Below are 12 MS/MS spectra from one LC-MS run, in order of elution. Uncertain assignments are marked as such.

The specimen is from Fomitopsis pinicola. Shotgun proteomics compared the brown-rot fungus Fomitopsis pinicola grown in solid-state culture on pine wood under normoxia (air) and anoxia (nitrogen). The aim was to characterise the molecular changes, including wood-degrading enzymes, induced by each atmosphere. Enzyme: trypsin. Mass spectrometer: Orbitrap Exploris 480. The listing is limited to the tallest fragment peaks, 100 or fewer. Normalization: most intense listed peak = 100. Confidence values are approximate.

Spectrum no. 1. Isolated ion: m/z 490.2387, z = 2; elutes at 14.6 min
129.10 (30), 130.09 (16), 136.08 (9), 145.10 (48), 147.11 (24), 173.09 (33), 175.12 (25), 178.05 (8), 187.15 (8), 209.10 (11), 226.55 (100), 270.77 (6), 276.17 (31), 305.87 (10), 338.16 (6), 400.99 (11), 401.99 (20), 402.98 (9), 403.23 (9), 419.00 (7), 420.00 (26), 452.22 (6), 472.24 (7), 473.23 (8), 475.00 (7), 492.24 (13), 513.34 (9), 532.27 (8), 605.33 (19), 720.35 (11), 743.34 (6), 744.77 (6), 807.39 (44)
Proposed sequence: TASDITDTR 0.99
PTMs: none | Share of listed intensity explained: 38% | Bond coverage: 6 of 8 | Order not shown by the fragments: T1-A2, T6-D7
Fragment matches: a2 145.10, b2 173.09, y1 175.12, y2 276.17, y4 492.24, y5 605.33, y6 720.35, y7 807.39

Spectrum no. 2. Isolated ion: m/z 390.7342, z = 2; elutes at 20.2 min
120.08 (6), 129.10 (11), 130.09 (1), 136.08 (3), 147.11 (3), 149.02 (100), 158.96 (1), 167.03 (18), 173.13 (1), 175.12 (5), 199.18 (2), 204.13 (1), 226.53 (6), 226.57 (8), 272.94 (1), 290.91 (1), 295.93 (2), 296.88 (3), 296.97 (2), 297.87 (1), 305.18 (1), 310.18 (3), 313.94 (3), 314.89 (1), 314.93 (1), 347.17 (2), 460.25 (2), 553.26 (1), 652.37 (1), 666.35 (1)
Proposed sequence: KIFSTGK 0.90
PTMs: none | Share of listed intensity explained: 13% | Bond coverage: 4 of 6 | Order not shown by the fragments: I2-S4
Fragment matches: imm(F) 120.08, y1-18 129.10, y1-17 130.09, y1 147.11, y2 204.13, y3 305.18, y6 652.37

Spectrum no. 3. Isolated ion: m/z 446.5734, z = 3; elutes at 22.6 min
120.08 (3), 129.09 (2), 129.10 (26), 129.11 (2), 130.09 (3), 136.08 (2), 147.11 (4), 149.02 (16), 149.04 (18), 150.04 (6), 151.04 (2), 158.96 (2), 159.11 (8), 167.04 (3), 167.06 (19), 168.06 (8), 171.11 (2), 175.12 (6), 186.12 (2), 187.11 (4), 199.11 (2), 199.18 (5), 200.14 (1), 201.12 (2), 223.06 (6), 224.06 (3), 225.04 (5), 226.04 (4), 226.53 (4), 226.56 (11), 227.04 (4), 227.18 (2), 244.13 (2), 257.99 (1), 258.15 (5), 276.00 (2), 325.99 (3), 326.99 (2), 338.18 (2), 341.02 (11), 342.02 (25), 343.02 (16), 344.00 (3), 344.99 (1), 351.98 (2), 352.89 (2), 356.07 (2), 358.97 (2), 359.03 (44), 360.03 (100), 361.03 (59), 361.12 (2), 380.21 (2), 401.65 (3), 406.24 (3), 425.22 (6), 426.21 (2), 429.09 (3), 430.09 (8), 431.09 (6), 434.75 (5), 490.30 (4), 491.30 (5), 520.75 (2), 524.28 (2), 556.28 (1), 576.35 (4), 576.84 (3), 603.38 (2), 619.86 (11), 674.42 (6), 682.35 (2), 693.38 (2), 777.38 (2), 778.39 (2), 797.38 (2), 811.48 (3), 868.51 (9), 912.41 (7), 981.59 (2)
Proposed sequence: ILAKDDGTVSYR 0.90
PTMs: none | Share of listed intensity explained: 7% | Bond coverage: 9 of 11 | Order not shown by the fragments: G7-T8
Fragment matches: imm(R) 129.11, imm(Y) 136.08, y1 175.12, a2 199.18, b2 227.18, y2 338.18, y3 425.22, y9^2 520.75, y4 524.28, y10^2 556.28, y6 682.35, y7 797.38, y8 912.41
Likely interfering peptide: VSGLIGHAISAGKK/3 at m/z 446.60, with y1 147.11, b2 187.11, b3 244.13, y5 490.30, y6 603.38, y7 674.42, y8 811.48, y9 868.51

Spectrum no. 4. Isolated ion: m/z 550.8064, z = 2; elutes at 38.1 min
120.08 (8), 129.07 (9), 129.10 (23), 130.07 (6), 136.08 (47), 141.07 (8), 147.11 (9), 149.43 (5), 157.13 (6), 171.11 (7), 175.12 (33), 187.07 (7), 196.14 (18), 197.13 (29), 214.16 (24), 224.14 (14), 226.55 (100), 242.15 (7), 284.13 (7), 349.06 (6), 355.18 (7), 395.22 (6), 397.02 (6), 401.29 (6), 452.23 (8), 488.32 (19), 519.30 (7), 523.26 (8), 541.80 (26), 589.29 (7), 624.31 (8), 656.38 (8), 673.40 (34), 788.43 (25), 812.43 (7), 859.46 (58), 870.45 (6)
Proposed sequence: QLADGQSLIR 0.99
PTMs: none | Share of listed intensity explained: 42% | Bond coverage: 6 of 9 | Order not shown by the fragments: Q1-L2, G5-Q6
Fragment matches: y1 175.12, internal AD 187.07, a2 214.16, b2-18 224.14, b2 242.15, y3 401.29, y4 488.32, precursor-18^2 541.80, y6-17 656.38, y6 673.40, y7 788.43, y8 859.46

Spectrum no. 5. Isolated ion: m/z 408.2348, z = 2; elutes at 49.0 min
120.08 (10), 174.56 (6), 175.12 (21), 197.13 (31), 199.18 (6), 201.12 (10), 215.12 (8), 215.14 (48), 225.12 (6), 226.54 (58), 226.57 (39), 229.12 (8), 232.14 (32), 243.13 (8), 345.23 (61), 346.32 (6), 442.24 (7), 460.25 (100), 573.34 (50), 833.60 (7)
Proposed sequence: ELIDLGR 0.98
PTMs: none | Share of listed intensity explained: 69% | Bond coverage: 5 of 6 | Order not shown by the fragments: E1-L2
Fragment matches: y1 175.12, internal ID-28 201.12, y2-17 215.12, a2 215.14, b2-18 225.12, internal ID 229.12, y2 232.14, b2 243.13, y3 345.23, y4-18 442.24, y4 460.25, y5 573.34

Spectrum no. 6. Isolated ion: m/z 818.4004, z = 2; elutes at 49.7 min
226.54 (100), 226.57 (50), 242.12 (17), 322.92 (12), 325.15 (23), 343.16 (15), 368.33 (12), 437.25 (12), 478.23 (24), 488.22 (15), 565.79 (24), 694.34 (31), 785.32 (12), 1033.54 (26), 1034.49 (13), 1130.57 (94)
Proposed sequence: SPGTYPPIEPYETGK 0.90
PTMs: none | Share of listed intensity explained: 51% | Bond coverage: 5 of 14 | Order not shown by the fragments: S1-G3, P7-E9, P10-K15
Fragment matches: b3 242.12, b4-18 325.15, b4 343.16, b5-18 488.22, y10^2 565.79, y6 694.34, y9 1033.54, y10 1130.57

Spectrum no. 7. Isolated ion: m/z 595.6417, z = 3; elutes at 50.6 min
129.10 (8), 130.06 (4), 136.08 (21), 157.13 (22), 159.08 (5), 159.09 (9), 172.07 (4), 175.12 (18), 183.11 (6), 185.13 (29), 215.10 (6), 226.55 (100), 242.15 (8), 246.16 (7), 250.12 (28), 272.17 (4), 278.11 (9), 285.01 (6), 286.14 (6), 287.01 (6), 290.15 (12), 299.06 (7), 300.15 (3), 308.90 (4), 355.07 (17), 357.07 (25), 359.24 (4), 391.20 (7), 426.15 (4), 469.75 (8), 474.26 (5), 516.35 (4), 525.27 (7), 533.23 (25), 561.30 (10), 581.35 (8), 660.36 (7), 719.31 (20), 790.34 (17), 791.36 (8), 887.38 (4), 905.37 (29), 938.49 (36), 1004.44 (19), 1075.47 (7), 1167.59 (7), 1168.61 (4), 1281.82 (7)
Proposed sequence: NYLQVTQPMEHGIVR 0.90
PTMs: none | Share of listed intensity explained: 24% | Bond coverage: 6 of 14 | Order not shown by the fragments: N1-Y2, Q4-V5, T6-Q7, P8-E10, H11-V14
Fragment matches: imm(Y) 136.08, y1 175.12, a2 250.12, b2 278.11, b3 391.20, y8^2 469.75, y9-17^2 525.27, y5 581.35, y8 938.49, y10 1167.59
Likely interfering peptide: LAVDAWGADDR/2 at m/z 594.79, with b2 185.13, y2 290.15, y5 533.23, y6 719.31, y7 790.34, y8 905.37, y9 1004.44, y10 1075.47

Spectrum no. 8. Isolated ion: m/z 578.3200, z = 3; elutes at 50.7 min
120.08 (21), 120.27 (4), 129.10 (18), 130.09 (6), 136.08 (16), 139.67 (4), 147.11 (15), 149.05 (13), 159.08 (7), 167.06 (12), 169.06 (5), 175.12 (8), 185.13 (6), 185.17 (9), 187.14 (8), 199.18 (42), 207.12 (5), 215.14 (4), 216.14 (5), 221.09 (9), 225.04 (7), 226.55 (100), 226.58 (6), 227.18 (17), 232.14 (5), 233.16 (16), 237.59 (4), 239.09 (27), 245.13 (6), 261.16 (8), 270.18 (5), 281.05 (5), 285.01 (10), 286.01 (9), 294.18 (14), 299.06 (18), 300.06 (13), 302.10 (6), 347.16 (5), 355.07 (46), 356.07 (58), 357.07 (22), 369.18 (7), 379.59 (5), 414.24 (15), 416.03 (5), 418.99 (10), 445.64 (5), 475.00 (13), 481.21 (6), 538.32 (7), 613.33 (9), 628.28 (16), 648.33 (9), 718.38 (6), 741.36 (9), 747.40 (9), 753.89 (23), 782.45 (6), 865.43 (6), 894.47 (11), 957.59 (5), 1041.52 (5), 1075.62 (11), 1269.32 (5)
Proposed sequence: IIASSADPSKAEAVVFK 0.90
PTMs: none | Share of listed intensity explained: 22% | Bond coverage: 5 of 16 | Order not shown by the fragments: S4-D7, P8-V15
Fragment matches: imm(F) 120.08, y1-18 129.10, y1-17 130.09, y1 147.11, a2 199.18, b2 227.18, y2 294.18, y10^2 538.32, y14^2 718.38, y15^2 753.89, y10 1075.62

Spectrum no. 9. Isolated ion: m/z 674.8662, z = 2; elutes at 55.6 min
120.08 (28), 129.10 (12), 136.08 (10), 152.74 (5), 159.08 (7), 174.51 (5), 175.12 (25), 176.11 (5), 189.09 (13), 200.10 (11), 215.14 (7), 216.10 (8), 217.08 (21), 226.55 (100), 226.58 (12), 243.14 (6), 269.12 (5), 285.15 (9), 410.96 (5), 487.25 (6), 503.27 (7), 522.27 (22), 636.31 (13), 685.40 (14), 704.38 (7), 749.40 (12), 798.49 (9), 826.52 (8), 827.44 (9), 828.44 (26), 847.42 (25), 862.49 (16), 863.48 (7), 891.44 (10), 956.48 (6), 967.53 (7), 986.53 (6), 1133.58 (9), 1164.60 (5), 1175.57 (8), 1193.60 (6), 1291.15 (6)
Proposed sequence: SATNILLSM(ox)NIR 0.90
PTMs: oxidation on M9 | Share of listed intensity explained: 18% | Bond coverage: 5 of 11 | Order not shown by the fragments: S1-A2, T3-I5, S8-I11
Fragment matches: b2 159.08, y1 175.12, b5 487.25, y5 636.31, y6-64 685.40, y6 749.40, y7 862.49

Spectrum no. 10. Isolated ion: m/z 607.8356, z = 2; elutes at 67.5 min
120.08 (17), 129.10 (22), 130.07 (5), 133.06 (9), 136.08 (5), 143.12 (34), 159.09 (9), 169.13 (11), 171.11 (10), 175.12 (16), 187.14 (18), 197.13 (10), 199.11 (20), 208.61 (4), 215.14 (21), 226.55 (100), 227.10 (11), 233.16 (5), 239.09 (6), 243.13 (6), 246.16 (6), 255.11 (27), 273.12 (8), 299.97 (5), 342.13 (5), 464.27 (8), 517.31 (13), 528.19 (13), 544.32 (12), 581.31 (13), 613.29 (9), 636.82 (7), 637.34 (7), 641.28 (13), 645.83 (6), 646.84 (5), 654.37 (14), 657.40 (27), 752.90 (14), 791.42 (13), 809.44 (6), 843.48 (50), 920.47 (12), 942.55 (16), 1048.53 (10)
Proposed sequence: NGTVWLANALR 0.99
PTMs: none | Share of listed intensity explained: 25% | Bond coverage: 5 of 10 | Order not shown by the fragments: N1-T3, A7-L10
Fragment matches: imm(W) 159.09, y1 175.12, b3-18 255.11, b3 273.12, y5 544.32, y6 657.40, y7 843.48, y8 942.55

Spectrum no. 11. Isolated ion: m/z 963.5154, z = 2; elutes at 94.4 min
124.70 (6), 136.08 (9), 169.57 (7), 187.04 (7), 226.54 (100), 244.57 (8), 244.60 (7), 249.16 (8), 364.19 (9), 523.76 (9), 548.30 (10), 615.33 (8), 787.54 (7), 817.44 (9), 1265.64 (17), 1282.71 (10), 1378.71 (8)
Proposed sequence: YISLAITEAFAGSDVAGLK 0.60
Fragment matches: imm(Y) 136.08, a2 249.16, b3 364.19, b5 548.30, y9 817.44, y13 1265.64, y14 1378.71

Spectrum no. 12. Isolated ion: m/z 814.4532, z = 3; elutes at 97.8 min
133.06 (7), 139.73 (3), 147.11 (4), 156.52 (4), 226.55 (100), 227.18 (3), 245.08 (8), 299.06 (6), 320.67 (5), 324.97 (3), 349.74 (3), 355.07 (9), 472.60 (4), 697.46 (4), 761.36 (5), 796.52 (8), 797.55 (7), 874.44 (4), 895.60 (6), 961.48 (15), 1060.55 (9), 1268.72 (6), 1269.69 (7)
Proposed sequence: KLQITLVVEDELVSLDELQEK 0.90
PTMs: none | Share of listed intensity explained: 27% | Bond coverage: 9 of 20 | Order not shown by the fragments: K1-L6, E9-E11, D16-E20
Fragment matches: y1 147.11, b6 697.46, y6 761.36, b7 796.52, y7 874.44, b8 895.60, y8 961.48, y9 1060.55, b11 1268.72